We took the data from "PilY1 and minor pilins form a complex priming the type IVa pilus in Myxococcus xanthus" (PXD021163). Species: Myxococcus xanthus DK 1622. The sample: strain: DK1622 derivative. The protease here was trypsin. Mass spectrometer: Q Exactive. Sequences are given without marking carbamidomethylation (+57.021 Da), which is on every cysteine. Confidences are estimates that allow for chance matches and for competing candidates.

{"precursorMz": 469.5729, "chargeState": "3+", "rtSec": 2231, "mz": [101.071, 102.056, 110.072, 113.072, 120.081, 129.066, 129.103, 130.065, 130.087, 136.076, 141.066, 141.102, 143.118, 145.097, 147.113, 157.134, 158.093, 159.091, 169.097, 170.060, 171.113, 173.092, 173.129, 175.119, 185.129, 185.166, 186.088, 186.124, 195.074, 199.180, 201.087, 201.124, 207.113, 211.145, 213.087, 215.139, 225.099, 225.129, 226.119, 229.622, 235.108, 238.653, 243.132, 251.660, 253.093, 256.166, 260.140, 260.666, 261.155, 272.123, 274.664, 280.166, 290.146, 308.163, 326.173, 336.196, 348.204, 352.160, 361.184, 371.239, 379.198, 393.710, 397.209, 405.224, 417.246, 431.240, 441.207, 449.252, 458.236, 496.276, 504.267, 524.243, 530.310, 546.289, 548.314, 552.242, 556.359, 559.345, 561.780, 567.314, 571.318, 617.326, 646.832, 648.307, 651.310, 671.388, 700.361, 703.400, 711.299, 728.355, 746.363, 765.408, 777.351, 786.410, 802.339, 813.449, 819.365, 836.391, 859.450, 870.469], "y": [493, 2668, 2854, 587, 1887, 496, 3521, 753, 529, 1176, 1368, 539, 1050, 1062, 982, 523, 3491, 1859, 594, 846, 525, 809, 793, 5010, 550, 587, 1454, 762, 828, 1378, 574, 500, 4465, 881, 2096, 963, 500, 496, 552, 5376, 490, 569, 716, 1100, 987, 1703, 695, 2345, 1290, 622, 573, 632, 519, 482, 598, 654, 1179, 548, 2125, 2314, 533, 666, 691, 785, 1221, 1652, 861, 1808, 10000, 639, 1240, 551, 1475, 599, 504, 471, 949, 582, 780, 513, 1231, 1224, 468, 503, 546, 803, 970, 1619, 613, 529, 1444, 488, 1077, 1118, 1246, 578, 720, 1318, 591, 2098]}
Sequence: NAVDHGLELPADR
Match confidence: 99%
Chemical formula: C59H95N19O21
Calculated mass: 1405.6950 Da
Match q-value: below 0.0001
From protein: histidine kinase (MXAN_6029, Q1CZK9)
Position in protein: 314-326
Measured neutral mass: 1405.697 Da
Residues whose order the peaks leave open: none
Explained peaks: 175.119 y1, 290.146 y2, 361.184 y3, 458.236 y4, 229.622 y4 2+, 571.318 y5, 700.361 y6, 813.449 y7, 870.469 y8, 504.267 y9 2+, 561.780 y10 2+, 646.832 y12 2+, 186.088 b2, 836.391 b8, 441.207 y4-NH3, 819.365 b8-NH3, 158.093 a2, 352.160 internal-VDH, 397.209 internal-LPAD, 102.056 imm. E, 110.072 imm. H